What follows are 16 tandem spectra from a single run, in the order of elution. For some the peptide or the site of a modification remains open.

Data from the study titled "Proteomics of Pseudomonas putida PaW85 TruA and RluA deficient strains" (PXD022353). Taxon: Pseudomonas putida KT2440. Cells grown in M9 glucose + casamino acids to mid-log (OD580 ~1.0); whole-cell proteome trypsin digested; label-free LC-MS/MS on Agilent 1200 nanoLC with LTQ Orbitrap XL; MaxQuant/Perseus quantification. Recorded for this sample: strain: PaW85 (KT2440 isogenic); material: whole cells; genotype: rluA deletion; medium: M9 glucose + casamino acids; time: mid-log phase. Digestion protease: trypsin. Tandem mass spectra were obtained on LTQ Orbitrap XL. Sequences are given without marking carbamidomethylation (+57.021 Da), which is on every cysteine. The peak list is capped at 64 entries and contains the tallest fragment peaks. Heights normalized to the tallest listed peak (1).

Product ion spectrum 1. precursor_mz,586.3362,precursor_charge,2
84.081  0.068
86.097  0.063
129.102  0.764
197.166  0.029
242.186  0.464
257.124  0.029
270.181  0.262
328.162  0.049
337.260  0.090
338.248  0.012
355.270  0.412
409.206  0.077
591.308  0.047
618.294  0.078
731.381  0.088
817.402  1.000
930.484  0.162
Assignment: LKIPEGTQTGK, probability 90%
Identified fragments:
ion	m/z
K-NH3 immonium	84.081
L/I immonium	86.097
y_1-H2O	129.102
b_2	242.186
b_3-H2O	337.260
b_3	355.270
y_8 2+	409.206
y_6	591.308
y_8	817.402
y_9	930.484

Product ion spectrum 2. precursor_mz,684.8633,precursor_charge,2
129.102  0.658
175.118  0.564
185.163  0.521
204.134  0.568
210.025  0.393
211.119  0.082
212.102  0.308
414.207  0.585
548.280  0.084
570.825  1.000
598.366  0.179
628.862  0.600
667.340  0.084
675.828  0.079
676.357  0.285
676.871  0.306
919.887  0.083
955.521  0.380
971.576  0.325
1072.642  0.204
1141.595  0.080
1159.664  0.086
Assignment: ARADEEVGPIVGR, probability 90%
Identified fragments:
ion	m/z
y_1	175.118
b_2-NH3	211.119
b_4	414.207
y_6	598.366
precursor-NH3 2+	676.357
y_9	955.521
y_11	1141.595

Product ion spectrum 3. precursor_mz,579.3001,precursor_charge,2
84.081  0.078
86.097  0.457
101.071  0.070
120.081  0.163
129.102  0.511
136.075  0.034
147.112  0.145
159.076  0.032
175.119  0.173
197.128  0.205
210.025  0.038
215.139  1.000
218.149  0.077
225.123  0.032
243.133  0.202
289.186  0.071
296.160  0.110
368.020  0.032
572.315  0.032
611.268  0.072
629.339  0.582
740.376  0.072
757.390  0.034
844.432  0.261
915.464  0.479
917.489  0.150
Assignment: EIASQGPWAAK, probability 99%
Identified fragments:
ion	m/z
K-NH3 immonium	84.081
L/I immonium	86.097
Q immonium	101.071
y_1-H2O	129.102
y_1	147.112
internal AS	159.076
a_2	215.139
y_2	218.149
b_2-H2O	225.123
b_2	243.133
y_3	289.186
b_3-H2O	296.160
y_5	572.315
y_6	629.339
y_7-NH3	740.376
y_7	757.390
y_8	844.432
y_9	915.464

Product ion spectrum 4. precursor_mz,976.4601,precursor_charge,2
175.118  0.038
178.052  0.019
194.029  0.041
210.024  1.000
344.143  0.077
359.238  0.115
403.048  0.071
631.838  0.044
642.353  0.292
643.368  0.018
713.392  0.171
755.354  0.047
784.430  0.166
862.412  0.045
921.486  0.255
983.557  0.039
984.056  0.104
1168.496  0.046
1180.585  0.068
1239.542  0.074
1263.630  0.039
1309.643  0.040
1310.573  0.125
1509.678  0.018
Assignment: LDDVAEECVHAAPADLAR, probability 99%
Identified fragments:
ion	m/z
y_1	175.118
b_3	344.143
y_3	359.238
y_6	642.353
y_7	713.392
y_14 2+	755.354
y_8	784.430
y_16 2+	862.412
y_9	921.486
b_10	1168.496
y_11	1180.585
b_11	1239.542
y_12	1309.643
b_12	1310.573

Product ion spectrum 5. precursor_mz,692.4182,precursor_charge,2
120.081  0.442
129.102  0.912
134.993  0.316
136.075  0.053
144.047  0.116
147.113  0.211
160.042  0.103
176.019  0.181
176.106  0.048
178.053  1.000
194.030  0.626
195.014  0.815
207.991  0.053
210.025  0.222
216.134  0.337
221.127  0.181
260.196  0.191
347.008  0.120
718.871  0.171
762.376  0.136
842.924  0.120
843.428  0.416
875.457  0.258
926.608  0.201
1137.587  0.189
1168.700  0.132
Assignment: SKNQGVLNIAVLK, probability 65%; else SKNQGVLNIAVIK, probability 25%
Identified fragments for the first candidate:
ion	m/z
y_1-H2O	129.102
y_1	147.113
b_2	216.134
y_2	260.196
y_9	926.608
y_11	1168.700

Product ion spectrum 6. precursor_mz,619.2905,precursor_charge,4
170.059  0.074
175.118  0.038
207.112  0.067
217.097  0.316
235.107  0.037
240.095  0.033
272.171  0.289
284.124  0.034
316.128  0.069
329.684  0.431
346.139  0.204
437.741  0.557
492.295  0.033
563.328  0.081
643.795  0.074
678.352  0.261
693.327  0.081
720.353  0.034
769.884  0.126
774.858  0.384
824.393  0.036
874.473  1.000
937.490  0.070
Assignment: QQTPADWVYVNHFDDTREPR, probability 90%
Identified fragments:
ion	m/z
y_1	175.118
b_2-NH3	240.095
y_2	272.171
internal PAD	284.124
y_5 2+	329.684
y_10 2+	643.795
y_11 2+	693.327
y_12 2+	774.858
y_13 2+	824.393

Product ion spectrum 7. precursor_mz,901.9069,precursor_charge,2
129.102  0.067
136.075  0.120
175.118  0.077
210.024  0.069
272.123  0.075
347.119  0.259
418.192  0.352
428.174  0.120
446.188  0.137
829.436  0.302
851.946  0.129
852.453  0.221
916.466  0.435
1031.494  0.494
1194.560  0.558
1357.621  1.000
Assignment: SSDGVYYDSPSIDELR, probability 90%
Identified fragments:
ion	m/z
Y immonium	136.075
y_1	175.118
internal DGV	272.123
b_4	347.119
a_5	418.192
b_5-H2O	428.174
b_5	446.188
y_7	829.436
y_8	916.466
y_9	1031.494
y_10	1194.560
y_11	1357.621

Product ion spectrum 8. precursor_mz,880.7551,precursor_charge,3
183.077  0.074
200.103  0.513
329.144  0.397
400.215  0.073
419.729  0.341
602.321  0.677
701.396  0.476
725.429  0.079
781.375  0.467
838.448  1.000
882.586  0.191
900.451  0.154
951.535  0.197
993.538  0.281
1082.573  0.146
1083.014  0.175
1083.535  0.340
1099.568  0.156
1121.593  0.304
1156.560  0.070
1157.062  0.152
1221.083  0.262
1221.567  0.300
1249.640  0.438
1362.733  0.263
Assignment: AQEFTTYKDGQSAMMIHVLQGER, probability 90%
Identified fragments:
ion	m/z
b_2-NH3	183.077
b_2	200.103
b_3	329.144
y_7 2+	419.729
y_5	602.321
y_6	701.396
y_7	838.448
y_16 2+	900.451
y_8	951.535
y_9	1082.573
y_19 2+	1083.014
y_20 2+	1156.560
y_20 2+ M+1	1157.062
y_21 2+	1221.083

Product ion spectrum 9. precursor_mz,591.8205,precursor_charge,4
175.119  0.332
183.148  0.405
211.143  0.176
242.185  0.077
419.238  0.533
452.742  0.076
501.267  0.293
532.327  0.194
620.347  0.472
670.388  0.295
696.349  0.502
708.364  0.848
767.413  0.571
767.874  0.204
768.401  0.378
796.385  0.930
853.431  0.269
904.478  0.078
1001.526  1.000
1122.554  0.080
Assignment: LKPLAHIGPGSEYPHFALFNR, probability 90%
Identified fragments:
ion	m/z
y_1	175.119
internal PL-CO	183.148
internal PL	211.143
b_2	242.185
internal PLAH	419.238
y_7 2+	452.742
y_8 2+	501.267
internal PLAHI	532.327
y_5	620.347
y_19 3+	708.364
y_6	767.413
y_13 2+	767.874
y_14 2+	796.385
y_7	904.478
y_8	1001.526

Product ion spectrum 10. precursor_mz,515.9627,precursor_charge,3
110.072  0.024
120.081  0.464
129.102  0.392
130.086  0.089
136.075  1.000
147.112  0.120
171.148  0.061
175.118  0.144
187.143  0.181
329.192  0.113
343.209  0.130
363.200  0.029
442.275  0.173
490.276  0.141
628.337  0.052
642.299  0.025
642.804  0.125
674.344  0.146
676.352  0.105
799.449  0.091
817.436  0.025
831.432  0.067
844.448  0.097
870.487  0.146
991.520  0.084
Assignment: RITSTDLGFILGPR, probability 90%
Identified fragments:
ion	m/z
F immonium	120.081
y_1	175.118
y_3	329.192
y_4	442.275
b_6	674.344
b_8	844.448
b_9	991.520
Probable co-eluting peptide: KRDLDFPWFPAR/3 at m/z 516.61, with y_3 343.209, y_4 490.276, b_5 628.337, y_5 676.352

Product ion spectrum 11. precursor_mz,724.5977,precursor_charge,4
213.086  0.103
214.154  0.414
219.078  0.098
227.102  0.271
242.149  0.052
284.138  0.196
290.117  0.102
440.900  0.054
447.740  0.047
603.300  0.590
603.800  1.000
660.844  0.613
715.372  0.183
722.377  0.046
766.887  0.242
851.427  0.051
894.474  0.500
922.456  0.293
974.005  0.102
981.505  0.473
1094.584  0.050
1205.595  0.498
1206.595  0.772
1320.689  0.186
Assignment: SMAANPIVFACSNPDPEISPELAHATR, probability 90%
Identified fragments:
ion	m/z
internal PD	213.086
b_2	219.078
internal PE	227.102
b_3	290.117
y_12 3+	440.900
y_8 2+	447.740
y_11-NH3 2+	603.800
y_12 2+	660.844
y_14 2+	766.887
y_8	894.474
y_9	981.505
y_10	1094.584
y_11-NH3	1206.595
y_12	1320.689

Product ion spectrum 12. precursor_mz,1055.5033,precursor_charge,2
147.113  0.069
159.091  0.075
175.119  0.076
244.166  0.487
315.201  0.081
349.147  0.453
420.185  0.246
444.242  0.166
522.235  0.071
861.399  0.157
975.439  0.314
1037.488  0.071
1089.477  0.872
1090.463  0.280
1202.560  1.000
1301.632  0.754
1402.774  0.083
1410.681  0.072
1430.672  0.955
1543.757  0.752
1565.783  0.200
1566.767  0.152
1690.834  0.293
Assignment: YGQAFLEVLNNSGGTDEAPK, probability 99%
Identified fragments:
ion	m/z
y_1	147.113
y_2	244.166
y_3	315.201
b_3	349.147
b_4	420.185
y_4	444.242
y_9	861.399
y_10	975.439
y_11	1089.477
y_12	1202.560
y_13	1301.632
y_14	1430.672
y_15	1543.757
y_16	1690.834

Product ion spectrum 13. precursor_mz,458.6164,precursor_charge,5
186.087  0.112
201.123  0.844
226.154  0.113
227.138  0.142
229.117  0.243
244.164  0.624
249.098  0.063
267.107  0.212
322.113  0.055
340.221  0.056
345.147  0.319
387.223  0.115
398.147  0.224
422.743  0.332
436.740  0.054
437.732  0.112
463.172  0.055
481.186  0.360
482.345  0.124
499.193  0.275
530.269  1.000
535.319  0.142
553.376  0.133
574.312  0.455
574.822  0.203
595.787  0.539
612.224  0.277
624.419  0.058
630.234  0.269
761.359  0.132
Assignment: EHMTMLQDLMGQLHQDHPK, probability 99%
Identified fragments:
ion	m/z
internal GQ	186.087
internal DL-CO	201.123
y_2-H2O	226.154
y_2-NH3	227.138
internal DL	229.117
y_2	244.164
b_2-H2O	249.098
b_2	267.107
b_3	398.147
y_7 2+	437.732
b_4-H2O	481.186
b_4	499.193
y_9 2+	530.269
y_10 2+	595.787
b_5-H2O	612.224
b_5	630.234
y_6	761.359

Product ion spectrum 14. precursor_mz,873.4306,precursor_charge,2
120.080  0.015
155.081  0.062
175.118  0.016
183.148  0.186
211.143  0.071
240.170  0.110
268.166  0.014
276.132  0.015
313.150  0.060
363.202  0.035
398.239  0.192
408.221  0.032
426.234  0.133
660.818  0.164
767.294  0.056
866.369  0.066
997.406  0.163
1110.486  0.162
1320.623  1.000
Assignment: SAGPIPLLMVECSSER, probability 90%
Identified fragments:
ion	m/z
internal GP	155.081
y_1	175.118
internal PI-CO	183.148
internal PI	211.143
internal GPI	268.166
b_4	313.150
a_5	398.239
b_5-H2O	408.221
b_5	426.234
y_11 2+	660.818
y_6	767.294
y_7	866.369
y_8	997.406
y_9	1110.486
y_11	1320.623

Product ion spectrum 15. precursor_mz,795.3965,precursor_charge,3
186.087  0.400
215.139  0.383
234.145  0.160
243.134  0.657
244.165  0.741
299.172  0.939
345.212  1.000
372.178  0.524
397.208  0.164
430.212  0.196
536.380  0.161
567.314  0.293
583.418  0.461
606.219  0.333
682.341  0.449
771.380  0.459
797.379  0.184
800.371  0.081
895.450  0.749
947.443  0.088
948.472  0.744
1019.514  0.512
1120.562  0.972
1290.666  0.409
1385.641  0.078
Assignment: IEEVGSANFFGITANNEFVTPK, probability 90%
Identified fragments:
ion	m/z
internal AN	186.087
a_2	215.139
b_2	243.134
y_2	244.165
y_3	345.212
b_3	372.178
b_8	800.371
b_9	947.443
y_8	948.472
y_9	1019.514
y_10	1120.562
y_12	1290.666

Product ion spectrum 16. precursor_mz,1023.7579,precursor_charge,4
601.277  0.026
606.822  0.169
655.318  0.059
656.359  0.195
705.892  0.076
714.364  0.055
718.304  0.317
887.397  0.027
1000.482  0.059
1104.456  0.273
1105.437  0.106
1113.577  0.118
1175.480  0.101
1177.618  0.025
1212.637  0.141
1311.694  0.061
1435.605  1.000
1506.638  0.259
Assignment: LEETGALANTIVVVASASESAALQFLAPYAGCTMGEFFR, probability 90%
Identified fragments:
ion	m/z
b_6	601.277
y_5	655.318
b_7	714.364
y_12 2+	718.304
y_7	887.397
b_10	1000.482
y_9	1104.456
b_11	1113.577
y_10	1175.480
b_12	1212.637
b_13	1311.694
y_12	1435.605
y_13	1506.638